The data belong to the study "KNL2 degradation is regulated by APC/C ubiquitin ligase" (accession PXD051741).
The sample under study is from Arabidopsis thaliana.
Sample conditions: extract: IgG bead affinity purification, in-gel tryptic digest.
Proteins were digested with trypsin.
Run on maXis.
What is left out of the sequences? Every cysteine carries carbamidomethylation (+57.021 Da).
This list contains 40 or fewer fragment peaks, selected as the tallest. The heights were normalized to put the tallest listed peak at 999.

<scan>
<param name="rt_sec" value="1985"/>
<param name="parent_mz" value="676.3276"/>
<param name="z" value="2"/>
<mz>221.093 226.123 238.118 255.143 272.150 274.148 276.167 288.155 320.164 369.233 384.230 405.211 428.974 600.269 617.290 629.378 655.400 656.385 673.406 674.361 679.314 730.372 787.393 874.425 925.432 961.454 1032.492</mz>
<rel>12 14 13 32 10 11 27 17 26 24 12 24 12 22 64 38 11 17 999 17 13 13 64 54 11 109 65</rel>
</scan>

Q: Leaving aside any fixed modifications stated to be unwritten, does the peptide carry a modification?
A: Nope.

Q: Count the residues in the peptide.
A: Peptide length = 13 residues.

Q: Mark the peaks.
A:
y2 276.167
y3 405.211
y5 617.290
y6 730.372
y7 787.393
y8 874.425
y9 961.454
y10 1032.492
b2 221.093
b3 320.164
y5-NH3 600.269

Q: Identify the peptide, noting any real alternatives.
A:
* GYVASSGLPDETR	secure

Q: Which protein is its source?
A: GTPase LSG1-1 (LSG1-1, Q9SHS8), residues 436 to 448; number of other genes with the same peptide: 1.